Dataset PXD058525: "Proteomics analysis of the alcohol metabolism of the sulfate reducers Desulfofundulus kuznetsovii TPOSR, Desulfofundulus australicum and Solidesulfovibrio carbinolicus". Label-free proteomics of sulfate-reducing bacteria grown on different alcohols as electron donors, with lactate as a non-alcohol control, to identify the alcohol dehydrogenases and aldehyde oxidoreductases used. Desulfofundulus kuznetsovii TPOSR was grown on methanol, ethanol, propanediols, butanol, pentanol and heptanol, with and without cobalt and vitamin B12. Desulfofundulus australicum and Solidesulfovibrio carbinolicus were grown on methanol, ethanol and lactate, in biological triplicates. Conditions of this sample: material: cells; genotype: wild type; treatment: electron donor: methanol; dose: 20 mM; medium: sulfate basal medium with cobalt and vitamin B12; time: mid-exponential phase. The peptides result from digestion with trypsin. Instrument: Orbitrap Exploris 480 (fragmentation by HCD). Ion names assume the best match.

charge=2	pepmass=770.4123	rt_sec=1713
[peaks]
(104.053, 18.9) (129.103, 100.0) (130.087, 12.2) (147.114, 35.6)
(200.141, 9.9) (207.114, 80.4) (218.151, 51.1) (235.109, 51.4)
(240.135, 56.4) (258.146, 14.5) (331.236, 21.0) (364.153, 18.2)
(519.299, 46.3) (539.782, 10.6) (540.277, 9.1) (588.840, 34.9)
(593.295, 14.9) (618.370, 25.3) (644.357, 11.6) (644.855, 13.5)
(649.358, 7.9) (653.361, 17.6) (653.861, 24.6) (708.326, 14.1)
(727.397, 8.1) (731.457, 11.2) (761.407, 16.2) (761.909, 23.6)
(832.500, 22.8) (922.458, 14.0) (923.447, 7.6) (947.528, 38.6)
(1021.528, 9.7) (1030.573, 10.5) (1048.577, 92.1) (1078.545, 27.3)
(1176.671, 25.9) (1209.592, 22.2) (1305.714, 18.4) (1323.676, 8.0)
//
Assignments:
104.05  immonium M
129.10  y1-H2O
130.09  y1-NH3
147.11  y1
200.14  y2-H2O
207.11  a2
218.15  y2
235.11  b2
240.14  internal EK-H2O
258.15  internal EK
331.24  y3
364.15  b3
519.30  y5
539.78  b10²⁺
588.84  y11²⁺
593.30  b5
618.37  y6
644.36  y12-H2O²⁺
644.86  y12-NH3²⁺
653.36  y12²⁺
653.86  y12²⁺ 13C
708.33  b6
731.46  y7
761.41  precursor-H2O²⁺
761.91  precursor-H2O²⁺ 13C
832.50  y8
922.46  b8
947.53  y9
1021.53  b9
1030.57  y10-H2O
1048.58  y10
1078.55  b10
1176.67  y11
1209.59  b11
1305.71  y12
Best hit: SFEKTDTLVGMIAK
ID confidence: very high, 99%
Elemental formula: C68H114N16O22S
Mass error: +5.6 ppm
Explained intensity: 96%
Bonds covered: 12 of 13
Residues whose order the peaks leave open: S1-F2